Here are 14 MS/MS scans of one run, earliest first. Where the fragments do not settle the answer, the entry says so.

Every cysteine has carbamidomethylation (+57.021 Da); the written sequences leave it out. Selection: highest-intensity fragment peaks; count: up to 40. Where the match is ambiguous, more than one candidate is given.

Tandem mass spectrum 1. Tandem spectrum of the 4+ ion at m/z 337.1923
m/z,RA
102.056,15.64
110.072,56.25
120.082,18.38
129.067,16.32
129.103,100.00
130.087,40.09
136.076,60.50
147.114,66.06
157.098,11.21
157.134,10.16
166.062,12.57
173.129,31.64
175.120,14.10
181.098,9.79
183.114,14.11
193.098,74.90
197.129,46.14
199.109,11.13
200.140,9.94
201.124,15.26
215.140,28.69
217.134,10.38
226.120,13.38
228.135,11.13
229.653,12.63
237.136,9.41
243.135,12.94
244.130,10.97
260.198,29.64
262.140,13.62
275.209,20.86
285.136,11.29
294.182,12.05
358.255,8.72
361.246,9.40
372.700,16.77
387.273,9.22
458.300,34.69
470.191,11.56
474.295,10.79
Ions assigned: {"y1 +K": 147.114, "y2 +K": 275.209, "b2 +EI": 243.135, "y1-H2O": 129.103, "y1-NH3": 130.087, "y6-H2O 2+": 372.700, "a1": 102.056, "a2": 215.140}
Potential peptides:
1. EIINLEDKDKK selected as M+1: tentative
Precursor neutral mass: 1344.740 Da (M+1 peak)

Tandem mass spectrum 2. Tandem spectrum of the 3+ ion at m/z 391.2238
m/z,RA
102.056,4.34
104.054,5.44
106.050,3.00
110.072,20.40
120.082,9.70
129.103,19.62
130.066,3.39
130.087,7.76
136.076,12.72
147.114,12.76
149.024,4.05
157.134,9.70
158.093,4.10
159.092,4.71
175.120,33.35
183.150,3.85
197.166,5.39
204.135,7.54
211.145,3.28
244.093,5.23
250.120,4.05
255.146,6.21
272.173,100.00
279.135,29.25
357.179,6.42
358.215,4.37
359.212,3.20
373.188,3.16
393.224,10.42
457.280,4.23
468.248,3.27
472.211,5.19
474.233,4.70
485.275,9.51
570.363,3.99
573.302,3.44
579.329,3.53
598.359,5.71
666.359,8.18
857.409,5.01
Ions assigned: {"y1 +R": 175.120, "y2 +P": 272.173, "y4 +SD": 474.233, "y5 +V": 573.302, "b4": 485.275, "b5 +L": 598.359, "y1-NH3": 158.093, "y2-NH3": 255.146, "b4-NH3": 468.248, "a4": 457.280, "a5": 570.363, "int. NE": 244.093, "int. INE": 357.179, "imm E": 102.056}
Potential peptides:
1. KINELVSDPR selected as M+1: confident
Intensity explained: 48%; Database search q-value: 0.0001; From protein: Major facilitator superfamily (MFS) profile domain-containing protein (CAALFM_C403700WA, A0A1D8PLV7); Taxon: Candida albicans; Precursor neutral mass: 1170.650 Da (M+1 peak); Stretches of unproven order: K1-E4, S7-D8

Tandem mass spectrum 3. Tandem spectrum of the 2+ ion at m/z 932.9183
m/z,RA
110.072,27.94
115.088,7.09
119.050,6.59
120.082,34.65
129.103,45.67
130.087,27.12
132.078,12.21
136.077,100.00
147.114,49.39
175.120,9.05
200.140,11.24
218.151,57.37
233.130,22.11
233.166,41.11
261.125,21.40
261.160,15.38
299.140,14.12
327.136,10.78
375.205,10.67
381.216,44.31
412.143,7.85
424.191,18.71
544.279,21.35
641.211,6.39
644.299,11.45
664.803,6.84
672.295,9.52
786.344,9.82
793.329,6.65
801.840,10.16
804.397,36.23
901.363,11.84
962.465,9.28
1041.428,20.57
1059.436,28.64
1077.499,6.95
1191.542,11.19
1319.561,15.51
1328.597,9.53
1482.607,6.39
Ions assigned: {"y1 +K": 147.114, "y2 +A": 218.151, "y3 +Y": 381.216, "y4 +Y": 544.279, "y6 +PY": 804.397, "y8 +GT": 962.465, "y9 +D": 1077.499, "y10 +N": 1191.542, "y11 +H": 1328.597, "y11 2+": 664.803, "y13 2+ +NC": 801.840, "b2 +FI": 261.160, "b3 +N": 375.205, "b5 +CH": 672.295, "b6 +N": 786.344, "b7 +D": 901.363, "b9 +GT": 1059.436, "b11 +PY": 1319.561, "b12 +Y": 1482.607, "y1-H2O": 129.103, "y1-NH3": 130.087, "y2-H2O": 200.140, "y13-NH3 2+": 793.329, "b9-H2O": 1041.428, "a2": 233.166, "a5": 644.299, "int. PY-CO": 233.130, "int. PY": 261.125, "int. YY-CO": 299.140, "int. YY": 327.136, "int. NCH": 412.143, "int. PYY": 424.191, "imm H": 110.072, "imm F": 120.082, "imm Y": 136.077}
Potential peptides:
1. FINCHNDGTPYYYAK selected as M+2: confident
Intensity explained: 95%; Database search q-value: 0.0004; From protein: Mitochondrial 37S ribosomal protein RSM26 (CAALFM_C504530WA, Q5AK82); Taxon: Candida albicans; Precursor neutral mass: 1863.822 Da (M+2 peak); Stretches of unproven order: F1-I2, G8-T9, P10-Y11

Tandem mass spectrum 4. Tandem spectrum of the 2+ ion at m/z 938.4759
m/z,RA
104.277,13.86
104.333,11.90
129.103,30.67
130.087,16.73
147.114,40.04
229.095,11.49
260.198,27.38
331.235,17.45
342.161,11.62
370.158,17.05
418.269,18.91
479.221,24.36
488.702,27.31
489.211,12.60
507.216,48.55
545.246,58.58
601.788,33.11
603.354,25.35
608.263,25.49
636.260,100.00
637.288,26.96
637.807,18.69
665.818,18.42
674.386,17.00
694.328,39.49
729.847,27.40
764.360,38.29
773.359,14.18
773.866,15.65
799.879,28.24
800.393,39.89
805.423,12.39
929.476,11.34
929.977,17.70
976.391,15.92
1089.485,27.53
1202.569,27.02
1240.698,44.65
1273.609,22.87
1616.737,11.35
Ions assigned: none
Potential peptides: unassigned
Precursor neutral mass: 1874.937 Da

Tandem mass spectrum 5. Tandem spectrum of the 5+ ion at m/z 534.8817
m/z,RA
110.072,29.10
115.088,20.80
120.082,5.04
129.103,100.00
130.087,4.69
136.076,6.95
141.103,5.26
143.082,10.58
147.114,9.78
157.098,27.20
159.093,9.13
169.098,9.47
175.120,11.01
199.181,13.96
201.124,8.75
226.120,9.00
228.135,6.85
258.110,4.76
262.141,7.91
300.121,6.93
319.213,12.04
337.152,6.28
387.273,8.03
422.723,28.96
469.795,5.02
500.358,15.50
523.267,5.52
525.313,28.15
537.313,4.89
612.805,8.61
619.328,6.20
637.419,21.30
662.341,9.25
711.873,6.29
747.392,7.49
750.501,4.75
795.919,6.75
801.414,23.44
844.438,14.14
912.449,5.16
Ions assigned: {"y1 +K": 147.114, "y2 +D": 262.141, "y7": 801.414, "y11 2+": 612.805, "y12 2+ +V": 662.341, "y13 2+ +V": 711.873, "y14 2+ +A": 747.392, "y15 2+ +P": 795.919, "b2 +GV": 157.098, "b3 +A": 228.135, "y1-NH3": 130.087, "y8-NH3": 912.449, "a2": 129.103, "int. AA-CO": 115.088, "int. PA-CO": 141.103, "int. AA": 143.082, "int. PA": 169.098, "int. LS": 201.124, "int. QP": 226.120, "int. AAD": 258.110, "imm H": 110.072}
Potential peptides:
1. GVAADLSHINTPAVVTGHQPANKEDK selected as M+1: fairly confident
Intensity explained: 60%; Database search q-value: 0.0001; From protein: Malate dehydrogenase (MDH1-3, Q5A5S6); Taxon: Candida albicans; Precursor neutral mass: 2669.372 Da (M+1 peak); Stretches of unproven order: G1-V2, A4-T11, T16-Q19, P20-E24

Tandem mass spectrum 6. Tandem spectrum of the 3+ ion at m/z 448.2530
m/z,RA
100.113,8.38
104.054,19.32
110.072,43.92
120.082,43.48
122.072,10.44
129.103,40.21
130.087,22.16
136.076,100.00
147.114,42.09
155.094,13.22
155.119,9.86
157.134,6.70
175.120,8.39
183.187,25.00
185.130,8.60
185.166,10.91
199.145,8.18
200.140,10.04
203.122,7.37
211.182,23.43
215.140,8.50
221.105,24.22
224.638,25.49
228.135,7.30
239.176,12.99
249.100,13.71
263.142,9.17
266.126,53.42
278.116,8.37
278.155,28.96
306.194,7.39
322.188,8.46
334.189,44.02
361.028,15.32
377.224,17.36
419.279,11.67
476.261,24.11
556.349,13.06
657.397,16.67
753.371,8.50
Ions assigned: {"y1 +K": 147.114, "y2 +M": 278.155, "y3 +V": 377.224, "b2 +HQ": 266.126, "b4 +PI": 476.261, "b6 +YN": 753.371, "y1-H2O": 129.103, "y1-NH3": 130.087, "b2-NH3": 249.100, "int. VV": 199.145, "int. NI-CO": 200.140, "int. NI": 228.135, "int. YN": 278.116, "imm M": 104.054, "imm H": 110.072, "imm Y": 136.076}
Potential peptides:
1. HQPIYNIVVMK selected as M+1: confident
Intensity explained: 55%; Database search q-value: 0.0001; From protein: Mitochondrial 37S ribosomal protein MRPS16 (CAALFM_C701020CA, A0A1D8PQR2); Taxon: Candida albicans; Precursor neutral mass: 1341.737 Da (M+1 peak); Stretches of unproven order: H1-Q2, P3-I4, Y5-N6, I7-V8

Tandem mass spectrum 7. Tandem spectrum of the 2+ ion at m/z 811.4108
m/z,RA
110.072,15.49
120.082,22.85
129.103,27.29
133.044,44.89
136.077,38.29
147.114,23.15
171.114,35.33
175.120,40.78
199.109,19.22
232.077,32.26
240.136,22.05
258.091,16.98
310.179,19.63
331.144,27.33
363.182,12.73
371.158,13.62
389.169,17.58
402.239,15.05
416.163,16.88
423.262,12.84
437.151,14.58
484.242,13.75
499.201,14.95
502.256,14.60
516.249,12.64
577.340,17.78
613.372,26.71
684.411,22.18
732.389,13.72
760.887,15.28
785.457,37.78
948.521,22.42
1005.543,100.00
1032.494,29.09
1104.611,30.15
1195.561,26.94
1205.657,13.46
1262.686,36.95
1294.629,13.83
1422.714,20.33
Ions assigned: {"y1 +R": 175.120, "y5": 613.372, "y6 +A": 684.411, "y7 +T": 785.457, "y8 +Y": 948.521, "y9 +G": 1005.543, "y10 +V": 1104.611, "y11 +T": 1205.657, "y12 +G": 1262.686, "y13 +C": 1422.714, "b2 +TP": 199.109, "b4 +CG": 416.163, "b5-H2O": 499.201, "a2": 171.114, "a3": 331.144, "int. PC": 258.091, "imm C(cam)": 133.044, "imm Y": 136.077}
Potential peptides:
1. TPCGTVGYTAPEIVR selected as M+1: confident
Intensity explained: 58%; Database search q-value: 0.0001; From protein: non-specific serine/threonine protein kinase (RCK2, A0A1D8PI07); Taxon: Candida albicans; Precursor neutral mass: 1620.807 Da (M+1 peak); Stretches of unproven order: T1-P2, P11-V14

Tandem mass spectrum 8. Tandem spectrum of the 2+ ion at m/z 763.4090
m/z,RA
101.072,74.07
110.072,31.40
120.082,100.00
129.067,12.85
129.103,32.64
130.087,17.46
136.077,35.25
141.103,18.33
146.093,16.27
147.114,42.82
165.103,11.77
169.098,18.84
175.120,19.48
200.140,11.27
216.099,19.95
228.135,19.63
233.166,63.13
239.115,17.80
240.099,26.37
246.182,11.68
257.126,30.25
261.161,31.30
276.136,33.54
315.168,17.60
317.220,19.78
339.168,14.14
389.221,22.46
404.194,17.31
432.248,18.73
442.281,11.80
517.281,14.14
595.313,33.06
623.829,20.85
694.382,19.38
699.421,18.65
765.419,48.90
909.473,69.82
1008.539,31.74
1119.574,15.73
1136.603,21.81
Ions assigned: {"y1 +K": 147.114, "y2 +V": 246.182, "y3 +A": 317.220, "y4 +D": 432.248, "y5 +Y": 595.313, "y6 +V": 694.382, "y8 +SQ": 909.473, "y9 +V": 1008.539, "y10 +Q": 1136.603, "b2 +IF": 261.161, "b3 +Q": 389.221, "b4 +Q": 517.281, "y1-H2O": 129.103, "y1-NH3": 130.087, "y10-NH3": 1119.574, "y11-H2O 2+": 623.829, "a2": 233.166, "int. QV-CO": 200.140, "int. SQ": 216.099, "int. QV": 228.135, "int. QQ": 257.126, "int. FQ": 276.136, "int. QVS": 315.168, "int. FQQ": 404.194, "imm Q": 101.072, "imm F": 120.082, "imm Y": 136.077}
Potential peptides:
1. IFQQVSQVYDAVK selected as M+1: confident
Intensity explained: 76%; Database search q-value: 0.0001; From protein: Eukaryotic translation initiation factor 3 subunit A (RPG1A, Q59PL9); Taxon: Candida albicans; Precursor neutral mass: 1524.803 Da (M+1 peak); Stretches of unproven order: I1-F2, S6-Q7

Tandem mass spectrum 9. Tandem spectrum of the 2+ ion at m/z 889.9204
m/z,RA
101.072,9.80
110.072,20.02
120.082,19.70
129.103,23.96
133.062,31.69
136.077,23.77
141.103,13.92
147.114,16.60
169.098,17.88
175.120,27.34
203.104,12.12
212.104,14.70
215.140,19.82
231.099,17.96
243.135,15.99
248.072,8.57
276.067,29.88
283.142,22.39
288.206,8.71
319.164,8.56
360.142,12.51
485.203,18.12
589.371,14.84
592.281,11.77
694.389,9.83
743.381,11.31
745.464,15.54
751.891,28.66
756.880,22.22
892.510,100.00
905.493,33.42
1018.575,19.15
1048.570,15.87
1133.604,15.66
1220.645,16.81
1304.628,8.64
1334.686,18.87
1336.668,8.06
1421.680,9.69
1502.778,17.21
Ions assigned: {"y1 +R": 175.120, "y2 +L": 288.206, "y5 +TSI": 589.371, "y7 +GV": 745.464, "y8 +C": 905.493, "y9 +I": 1018.575, "y10 +D": 1133.604, "y11 +S": 1220.645, "y12 +N": 1334.686, "y14 +PA": 1502.778, "y14 2+": 751.891, "b2 +DC": 276.067, "y14-NH3 2+": 743.381, "a2": 248.072, "int. PAN": 283.142, "int. PANSD": 485.203}
Potential peptides:
1. DCPANSDICGVTSILR selected as M+1: confident
Intensity explained: 40%; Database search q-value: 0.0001; From protein: Autophagy-related protein 27 (ATG27, Q5A5S7); Taxon: Candida albicans; Precursor neutral mass: 1777.826 Da (M+1 peak); Stretches of unproven order: D1-C2, P3-A4, G10-V11, T12-I14

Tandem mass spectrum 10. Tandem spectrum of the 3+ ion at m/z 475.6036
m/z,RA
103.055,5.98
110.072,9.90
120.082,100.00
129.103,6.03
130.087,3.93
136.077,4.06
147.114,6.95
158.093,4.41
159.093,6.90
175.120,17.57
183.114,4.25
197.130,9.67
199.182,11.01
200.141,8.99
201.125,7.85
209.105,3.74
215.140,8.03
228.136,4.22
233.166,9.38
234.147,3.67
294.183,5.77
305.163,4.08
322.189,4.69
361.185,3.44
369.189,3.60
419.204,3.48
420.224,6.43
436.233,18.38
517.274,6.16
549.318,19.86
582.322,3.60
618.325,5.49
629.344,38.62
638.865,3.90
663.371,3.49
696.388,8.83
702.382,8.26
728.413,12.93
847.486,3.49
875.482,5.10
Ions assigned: {"y1 +R": 175.120, "y2 +F": 322.189, "y3 +N": 436.233, "y4 +L": 549.318, "y5 +F": 696.388, "y9 2+": 582.322, "y10 2+ +I": 638.865, "b5": 629.344, "b6 +V": 728.413, "b7 +F": 875.482, "y1-NH3": 158.093, "y2-NH3": 305.163, "y3-NH3": 419.204, "a2": 233.166, "a7": 847.486, "int. LN-CO": 200.141, "int. LN": 228.136, "int. RPD": 369.189, "imm F": 120.082}
Potential peptides:
1. FIRPDVFLNFR selected as M+1: confident
Intensity explained: 68%; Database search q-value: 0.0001; From protein: DUF221-domain-containing protein (CAALFM_C109430WA, A0A1D8PEK8); Taxon: Candida albicans; Precursor neutral mass: 1423.789 Da (M+1 peak); Stretches of unproven order: R3-D5

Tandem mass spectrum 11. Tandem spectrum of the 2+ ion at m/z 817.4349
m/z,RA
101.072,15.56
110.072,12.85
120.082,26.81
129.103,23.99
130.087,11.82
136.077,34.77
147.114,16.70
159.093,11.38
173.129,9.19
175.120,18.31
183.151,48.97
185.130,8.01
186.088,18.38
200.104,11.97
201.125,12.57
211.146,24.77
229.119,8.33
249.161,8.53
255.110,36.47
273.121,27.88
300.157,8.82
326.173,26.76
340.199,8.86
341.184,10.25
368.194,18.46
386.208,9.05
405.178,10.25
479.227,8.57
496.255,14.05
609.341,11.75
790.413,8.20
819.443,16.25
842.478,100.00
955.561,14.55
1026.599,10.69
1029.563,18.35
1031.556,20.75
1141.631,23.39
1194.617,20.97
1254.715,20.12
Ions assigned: {"y1 +R": 175.120, "y9": 1031.556, "y10 +Y": 1194.617, "b2 +LD": 229.119, "b3 +P": 326.173, "b9": 1029.563, "y2-NH3": 273.121, "a2": 201.125, "imm Y": 136.077}
Potential peptides:
1. LDPIYNVTISLNDR selected as M+1: leaning
Precursor neutral mass: 1632.855 Da (M+1 peak)

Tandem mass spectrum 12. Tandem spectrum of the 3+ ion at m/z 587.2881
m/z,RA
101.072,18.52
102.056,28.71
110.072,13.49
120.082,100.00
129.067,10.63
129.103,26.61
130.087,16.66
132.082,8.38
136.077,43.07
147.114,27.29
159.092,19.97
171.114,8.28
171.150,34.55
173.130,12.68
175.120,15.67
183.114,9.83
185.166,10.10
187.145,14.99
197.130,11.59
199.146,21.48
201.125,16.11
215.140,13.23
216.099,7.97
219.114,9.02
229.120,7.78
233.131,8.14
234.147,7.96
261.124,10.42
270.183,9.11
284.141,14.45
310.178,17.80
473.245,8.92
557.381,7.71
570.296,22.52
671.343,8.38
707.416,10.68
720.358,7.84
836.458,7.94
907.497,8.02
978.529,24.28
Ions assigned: {"y1 +K": 147.114, "y2 +Y": 310.178, "y3 +Y": 473.245, "y4 +P": 570.296, "y5 +T": 671.343, "b2 +VP": 197.130, "y1-H2O": 129.103, "y1-NH3": 130.087, "int. PY-CO": 233.131, "int. PY": 261.124, "int. PW": 284.141, "imm Q": 101.072, "imm E": 102.056, "imm F": 120.082, "imm Y": 136.077, "imm W": 159.092}
Potential peptides:
1. VPWWFEGGQTPYYK selected as M+2: fairly confident
Intensity explained: 56%; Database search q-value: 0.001; From protein: Mitochondrial 54S ribosomal protein YmL10/YmL18 (MRPL10, Q59ZI7); Taxon: Candida albicans; Precursor neutral mass: 1758.842 Da (M+2 peak); Stretches of unproven order: V1-P2, W3-Q9

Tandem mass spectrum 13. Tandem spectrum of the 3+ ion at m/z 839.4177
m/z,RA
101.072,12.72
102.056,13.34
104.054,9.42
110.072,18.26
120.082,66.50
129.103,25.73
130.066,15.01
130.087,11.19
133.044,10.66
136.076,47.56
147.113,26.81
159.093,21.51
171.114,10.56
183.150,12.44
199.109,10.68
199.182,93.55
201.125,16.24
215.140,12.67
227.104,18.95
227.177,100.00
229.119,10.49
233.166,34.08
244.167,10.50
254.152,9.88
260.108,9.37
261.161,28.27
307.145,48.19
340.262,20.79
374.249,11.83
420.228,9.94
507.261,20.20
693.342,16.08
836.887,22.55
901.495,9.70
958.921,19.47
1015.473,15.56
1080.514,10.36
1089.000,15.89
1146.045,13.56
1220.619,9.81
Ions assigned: {"y1 +K": 147.113, "y2 +C": 307.145, "y3 +I": 420.228, "y4 +S": 507.261, "y5 +W": 693.342, "y9": 1080.514, "y15 2+": 836.887, "y17 2+ +DE": 958.921, "y18 2+ +L": 1015.473, "y19 2+ +F": 1089.000, "b2 +LL": 227.177, "b3 +L": 340.262, "y1-H2O": 129.103, "y1-NH3": 130.087, "a2": 199.182, "int. GL": 171.114, "int. PT": 199.109, "int. SI": 201.125, "int. EP": 227.104, "int. LD": 229.119, "int. LF-CO": 233.166, "int. LF": 261.161, "imm Q": 101.072, "imm E": 102.056, "imm F": 120.082, "imm C(cam)": 133.044, "imm W": 159.093}
Potential peptides:
1. LLLFLDEPTSGLDSQTAWSICK plus a sodium ion in place of a proton (+21.982 Da), site not determined: fairly confident
Precursor neutral mass: 2515.231 Da

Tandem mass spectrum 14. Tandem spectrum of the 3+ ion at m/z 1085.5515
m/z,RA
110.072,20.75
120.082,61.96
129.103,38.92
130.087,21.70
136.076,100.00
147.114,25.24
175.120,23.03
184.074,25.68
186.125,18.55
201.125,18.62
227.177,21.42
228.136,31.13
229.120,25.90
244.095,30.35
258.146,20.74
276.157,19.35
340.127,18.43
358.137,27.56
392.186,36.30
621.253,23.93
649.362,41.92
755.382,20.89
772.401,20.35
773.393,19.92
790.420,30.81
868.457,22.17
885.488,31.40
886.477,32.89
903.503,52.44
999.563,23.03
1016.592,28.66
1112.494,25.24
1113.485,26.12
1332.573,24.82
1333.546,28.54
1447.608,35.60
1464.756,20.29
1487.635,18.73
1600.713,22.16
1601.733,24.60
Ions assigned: {"y1 +R": 175.120, "y9": 1112.494, "y11 +GY": 1332.573, "y12 +D": 1447.608, "imm Y": 136.076}
Potential peptides:
1. GETPELLNVLNIVITSIDGYSDENEYLSR selected as M+1: tentative
Precursor neutral mass: 3253.633 Da (M+1 peak)

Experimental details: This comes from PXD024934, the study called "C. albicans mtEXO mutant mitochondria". organism=Candida albicans. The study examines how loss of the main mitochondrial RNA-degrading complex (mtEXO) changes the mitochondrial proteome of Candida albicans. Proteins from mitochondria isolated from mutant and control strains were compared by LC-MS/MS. The sample: material: isolated mitochondria; extract: FASP trypsin digest. Protease for the digest: trypsin. The spectra come from LTQ Orbitrap Elite, and fragmentation was by HCD.